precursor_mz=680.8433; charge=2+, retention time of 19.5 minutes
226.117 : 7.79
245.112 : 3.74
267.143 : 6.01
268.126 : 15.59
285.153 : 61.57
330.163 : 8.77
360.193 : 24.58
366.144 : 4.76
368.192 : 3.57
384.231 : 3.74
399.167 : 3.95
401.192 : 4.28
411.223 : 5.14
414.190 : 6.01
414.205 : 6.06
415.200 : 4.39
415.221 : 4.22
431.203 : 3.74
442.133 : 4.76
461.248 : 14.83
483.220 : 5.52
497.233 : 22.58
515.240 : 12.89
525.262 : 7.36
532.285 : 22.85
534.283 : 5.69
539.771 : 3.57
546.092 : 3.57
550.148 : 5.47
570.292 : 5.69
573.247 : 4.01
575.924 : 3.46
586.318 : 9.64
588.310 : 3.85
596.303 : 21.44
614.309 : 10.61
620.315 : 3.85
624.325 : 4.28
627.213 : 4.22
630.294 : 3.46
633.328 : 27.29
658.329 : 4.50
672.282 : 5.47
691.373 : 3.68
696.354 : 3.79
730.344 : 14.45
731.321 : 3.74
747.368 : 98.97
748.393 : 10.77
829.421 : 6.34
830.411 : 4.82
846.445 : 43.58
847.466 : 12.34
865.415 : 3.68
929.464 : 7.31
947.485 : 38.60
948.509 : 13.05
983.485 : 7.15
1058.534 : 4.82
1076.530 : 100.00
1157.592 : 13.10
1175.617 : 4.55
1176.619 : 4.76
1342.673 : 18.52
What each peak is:
267.143,b3-H2O
268.126,b3-NH3
285.153,b3
330.163,int. VET
360.193,y3
414.205,b4
461.248,y4
497.233,b5-H2O
515.240,b5
532.285,y5
586.318,a6
588.310,y11^2+
596.303,b6-H2O
614.309,b6
633.328,y6
730.344,y7-NH3
747.368,y7
829.421,b8
846.445,y8
929.464,y9-H2O
947.485,y9
983.485,b10-H2O
1058.534,y10-H2O
1076.530,y10
1157.592,y11-H2O
1175.617,y11
1176.619,y11 13C
Sequence: NAVETVNTATGQR
Confidence in the match: 99%
Monoisotopic mass: 1359.6743 Da; Bond coverage: 9 of 12; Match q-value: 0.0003; Peptide ends: one end was not made by the enzyme; Order not shown by the fragments: N1-A2, G11-R13

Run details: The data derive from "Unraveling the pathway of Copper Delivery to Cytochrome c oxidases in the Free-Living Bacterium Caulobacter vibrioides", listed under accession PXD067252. The specimen is from Caulobacter vibrioides NA1000. The sample: strain: NA1000; material: whole cells. Protein digestion was performed with trypsin. Note that the instrument was timsTOF Pro.